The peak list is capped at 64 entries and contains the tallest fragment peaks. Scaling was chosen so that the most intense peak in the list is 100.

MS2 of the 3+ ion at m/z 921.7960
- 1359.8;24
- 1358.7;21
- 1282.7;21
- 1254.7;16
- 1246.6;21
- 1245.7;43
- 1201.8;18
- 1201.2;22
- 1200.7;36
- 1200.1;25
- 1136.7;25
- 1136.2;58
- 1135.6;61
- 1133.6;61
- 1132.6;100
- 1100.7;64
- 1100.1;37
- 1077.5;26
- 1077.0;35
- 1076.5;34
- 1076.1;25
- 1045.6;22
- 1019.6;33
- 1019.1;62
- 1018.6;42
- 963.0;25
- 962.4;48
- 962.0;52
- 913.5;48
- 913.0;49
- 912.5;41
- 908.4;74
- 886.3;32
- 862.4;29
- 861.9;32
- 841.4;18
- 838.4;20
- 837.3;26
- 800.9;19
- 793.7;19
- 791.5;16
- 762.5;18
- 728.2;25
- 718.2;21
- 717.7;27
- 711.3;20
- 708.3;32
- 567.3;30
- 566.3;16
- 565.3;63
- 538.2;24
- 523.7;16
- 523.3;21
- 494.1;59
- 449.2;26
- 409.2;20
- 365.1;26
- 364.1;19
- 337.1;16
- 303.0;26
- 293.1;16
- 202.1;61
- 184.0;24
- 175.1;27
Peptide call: (+57.02)-SGYEAYLVTHNLLISHAEAVEAYR
Posterior probability: 70%
Lower-ranked matches: other, 30%
Measured neutral mass: 2762.366 Da
Identified fragments: y1 175.1, y3 409.2, y4 538.2, y6 708.3, y7 837.3, y8 908.4, y9 1045.6, y10 1132.6, y11 1245.7, y12 1358.7, y14 2+ 793.7, y15 2+ 861.9, y16 2+ 913.0, y17 2+ 962.0, y18 2+ 1018.6, y19 2+ 1100.1, y20 2+ 1135.6, y21 2+ 1200.1, b2 202.1, b3 365.1, b4 494.1, b5 565.3, b6 728.2, b7 841.4, b2-H2O 184.0, b5 M+1 566.3, y10 M+1 1133.6, y11 M+1 1246.6

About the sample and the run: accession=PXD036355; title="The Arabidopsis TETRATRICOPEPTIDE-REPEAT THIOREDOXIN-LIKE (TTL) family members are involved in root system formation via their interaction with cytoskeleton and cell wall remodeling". The sample material stems from Arabidopsis thaliana. Sample details: material: seedlings (2-week-old); extract: anti-GFP immunoprecipitate. The sample was digested using trypsin. The instrument in this experiment was Orbitrap Fusion. Fragment tolerance: 0.5 m/z.